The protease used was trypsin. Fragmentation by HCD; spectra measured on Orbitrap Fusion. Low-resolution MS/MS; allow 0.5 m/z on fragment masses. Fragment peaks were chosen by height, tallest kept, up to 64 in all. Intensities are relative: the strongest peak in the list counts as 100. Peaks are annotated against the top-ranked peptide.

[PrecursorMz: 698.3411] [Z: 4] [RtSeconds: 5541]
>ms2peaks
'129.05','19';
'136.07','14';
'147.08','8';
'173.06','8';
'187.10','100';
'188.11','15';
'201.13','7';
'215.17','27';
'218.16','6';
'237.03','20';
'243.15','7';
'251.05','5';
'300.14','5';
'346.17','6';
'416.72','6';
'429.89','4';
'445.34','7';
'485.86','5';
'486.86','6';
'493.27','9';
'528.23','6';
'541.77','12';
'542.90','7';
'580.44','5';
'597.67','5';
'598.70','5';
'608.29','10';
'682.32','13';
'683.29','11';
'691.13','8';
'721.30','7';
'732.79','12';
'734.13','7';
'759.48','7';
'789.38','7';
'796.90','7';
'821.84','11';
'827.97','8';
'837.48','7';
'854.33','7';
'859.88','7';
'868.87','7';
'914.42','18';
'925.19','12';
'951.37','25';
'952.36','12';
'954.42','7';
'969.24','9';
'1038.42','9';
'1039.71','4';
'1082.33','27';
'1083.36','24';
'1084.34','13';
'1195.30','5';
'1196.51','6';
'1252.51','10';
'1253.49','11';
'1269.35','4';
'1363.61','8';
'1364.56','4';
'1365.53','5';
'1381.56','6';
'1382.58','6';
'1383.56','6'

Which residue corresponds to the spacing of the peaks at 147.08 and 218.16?
The separation is 71.08, consistent with alanine (A) at residue mass 71.04.

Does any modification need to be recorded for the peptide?
No, none to report.

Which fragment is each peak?
y1-H2O = 129.05; y1 = 147.08; a2 = 187.10; y2-NH3 = 201.13; b2 = 215.17; y2 = 218.16; a3 = 300.14; y3 = 346.17; y4 = 493.27; y14 3+ or y9 2+ = 541.77; y5 = 608.29; y12-H2O 2+ = 682.32; y6 = 721.30; b15-H2O 2+ = 789.38; y22 3+ = 821.84; y8 = 951.37; y8 M+1 = 952.36; y9 = 1082.33; y9 M+1 = 1083.36; y11 = 1252.51; y12-H2O = 1363.61; y12-H2O M+1 = 1364.56; y12 = 1381.56; y12 M+1 = 1382.58

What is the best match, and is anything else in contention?
TILSANNDHMAQIEGLMDDIDFKAK
Confidence in the match: 99%